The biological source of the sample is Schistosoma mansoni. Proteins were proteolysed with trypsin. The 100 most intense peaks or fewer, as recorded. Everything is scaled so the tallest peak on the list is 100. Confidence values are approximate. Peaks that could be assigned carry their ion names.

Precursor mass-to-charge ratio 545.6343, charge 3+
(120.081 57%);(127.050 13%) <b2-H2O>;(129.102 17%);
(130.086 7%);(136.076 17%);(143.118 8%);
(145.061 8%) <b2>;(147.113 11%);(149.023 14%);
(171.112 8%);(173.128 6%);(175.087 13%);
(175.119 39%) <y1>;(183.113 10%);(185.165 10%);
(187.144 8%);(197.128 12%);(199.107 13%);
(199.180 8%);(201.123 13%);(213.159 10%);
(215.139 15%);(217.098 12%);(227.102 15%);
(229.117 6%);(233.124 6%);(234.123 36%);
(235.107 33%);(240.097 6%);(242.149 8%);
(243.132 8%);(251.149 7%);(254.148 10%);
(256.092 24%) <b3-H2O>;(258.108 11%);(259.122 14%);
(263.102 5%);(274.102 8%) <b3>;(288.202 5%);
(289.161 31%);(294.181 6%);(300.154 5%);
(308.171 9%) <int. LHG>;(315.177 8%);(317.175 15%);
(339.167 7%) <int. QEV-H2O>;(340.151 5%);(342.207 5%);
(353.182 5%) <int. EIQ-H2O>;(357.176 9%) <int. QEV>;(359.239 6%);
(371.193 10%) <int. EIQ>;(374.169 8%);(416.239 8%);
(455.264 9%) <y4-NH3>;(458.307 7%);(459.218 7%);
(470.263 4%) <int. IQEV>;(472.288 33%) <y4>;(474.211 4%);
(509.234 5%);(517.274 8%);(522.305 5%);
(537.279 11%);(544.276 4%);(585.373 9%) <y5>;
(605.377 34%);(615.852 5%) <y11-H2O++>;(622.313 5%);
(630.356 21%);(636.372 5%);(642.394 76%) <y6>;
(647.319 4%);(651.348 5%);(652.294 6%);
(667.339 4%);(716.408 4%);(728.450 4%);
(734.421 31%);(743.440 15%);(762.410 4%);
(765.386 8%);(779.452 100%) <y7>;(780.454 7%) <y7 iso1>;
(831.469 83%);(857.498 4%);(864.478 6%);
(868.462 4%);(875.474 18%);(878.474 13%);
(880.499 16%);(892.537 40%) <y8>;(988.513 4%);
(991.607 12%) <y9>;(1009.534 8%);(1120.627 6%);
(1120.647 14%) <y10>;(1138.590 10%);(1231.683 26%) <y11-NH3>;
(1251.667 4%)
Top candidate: GSEIQEVLHGLPTVR
Match probability: 99%
Not ruled out: none close
PTMs: none
Error: +1.4 ppm
Share of listed intensity explained: 34%
Protein: 26S proteasome non-ATPase regulatory subunit 6 (G4VGE8)
Species: Schistosoma mansoni
Order taken from the database: G1-S2, I4-Q5, P12-V14